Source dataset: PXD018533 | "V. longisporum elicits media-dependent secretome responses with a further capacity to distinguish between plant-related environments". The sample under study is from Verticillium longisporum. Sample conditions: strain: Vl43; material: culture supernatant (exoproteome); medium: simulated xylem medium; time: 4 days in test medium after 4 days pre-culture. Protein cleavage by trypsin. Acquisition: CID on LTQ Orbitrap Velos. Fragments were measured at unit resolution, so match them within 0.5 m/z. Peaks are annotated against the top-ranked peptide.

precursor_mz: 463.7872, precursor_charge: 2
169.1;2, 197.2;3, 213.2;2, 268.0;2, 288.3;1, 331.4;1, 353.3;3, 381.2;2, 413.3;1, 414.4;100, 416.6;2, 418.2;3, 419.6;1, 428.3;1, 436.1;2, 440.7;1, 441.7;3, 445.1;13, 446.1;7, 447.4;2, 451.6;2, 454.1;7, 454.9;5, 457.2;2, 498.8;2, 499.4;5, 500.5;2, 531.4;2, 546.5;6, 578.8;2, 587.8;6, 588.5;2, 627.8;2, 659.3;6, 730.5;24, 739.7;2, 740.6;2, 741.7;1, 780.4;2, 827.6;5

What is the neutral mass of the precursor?
925.560 Da = 2 × (m/z − 1.00728).

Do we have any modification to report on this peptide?
No.

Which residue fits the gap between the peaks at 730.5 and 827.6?
The match is proline (P): gap 97.1, residue mass 97.1.

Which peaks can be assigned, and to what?
- y4, 418.2
- y5 +Q, 546.5
- y6 +I, 659.3
- y7 +A, 730.5
- y8 +P, 827.6
- y8(2+), 414.4
- b2 +VP, 197.2
- b8, 780.4
- a4, 353.3

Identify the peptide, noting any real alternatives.
VPAIQSAIK
Estimated probability: 0.99
Other contenders: n/a

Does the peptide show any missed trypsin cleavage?
None present.